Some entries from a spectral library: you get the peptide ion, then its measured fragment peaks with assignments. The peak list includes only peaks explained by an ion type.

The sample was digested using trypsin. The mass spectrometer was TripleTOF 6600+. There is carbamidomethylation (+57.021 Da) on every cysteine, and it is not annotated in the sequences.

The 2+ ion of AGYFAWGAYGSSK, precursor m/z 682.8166
120.08, 21 = immonium F
136.07, 62 = immonium Y
292.13, 26 = b3
541.25, 16 = y5
612.30, 26 = y6
669.31, 46 = y7
696.30, 26 = b6
855.40, 100 = y8
926.43, 98 = y9
1073.50, 21 = y10
Confidence: 0.99

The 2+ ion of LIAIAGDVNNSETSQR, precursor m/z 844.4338
199.18, 19 = a2
227.18, 22 = b2
298.21, 57 = b3
369.25, 30 = internal IAIA
390.21, 12 = y3
411.30, 22 = b4
482.34, 14 = b5
620.30, 4 = y5
654.38, 6 = b7
695.84, 14 = y13 2+
707.33, 16 = y6
731.35, 18 = y14 2+
821.38, 14 = y7
935.42, 32 = y8
1017.48, 4 = y9-NH3
1034.49, 18 = y9
1068.56, 8 = b11
1132.48, 4 = y10-NH3
1149.53, 24 = y10
1189.51, 8 = y11-NH3
1197.62, 4 = b12
1206.54, 100 = y11
1260.56, 6 = y12-NH3
1277.58, 93 = y12
1298.65, 4 = b13
1390.67, 20 = y13
1461.69, 16 = y14
Confidence: 0.99

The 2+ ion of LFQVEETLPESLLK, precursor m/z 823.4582
120.08, 37 = immonium F
129.10, 25 = y1-H2O
233.16, 25 = a2
261.16, 25 = b2
375.21, 25 = internal FQV
389.21, 75 = b3
686.42, 79 = y6
693.37, 25 = y12 2+
799.50, 37 = y7
847.42, 37 = b7
900.55, 25 = y8
942.48, 25 = b8-H2O
1029.58, 50 = y9
1158.63, 100 = y10
1257.71, 51 = y11
Confidence: 0.99

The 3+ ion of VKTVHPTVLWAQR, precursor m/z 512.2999
228.17, 46 = b2
283.17, 18 = b5 2+
374.22, 27 = y3
422.75, 18 = b8-H2O 2+
428.29, 18 = b4
431.77, 27 = b8 2+
485.78, 36 = y8 2+
506.29, 46 = parent-H2O 3+
560.29, 89 = y4
565.35, 55 = b5
645.35, 27 = y11-H2O 2+
673.38, 36 = y5
873.50, 18 = y7
970.55, 44 = y8
975.60, 18 = b9
1307.71, 100 = y11
Confidence: 0.99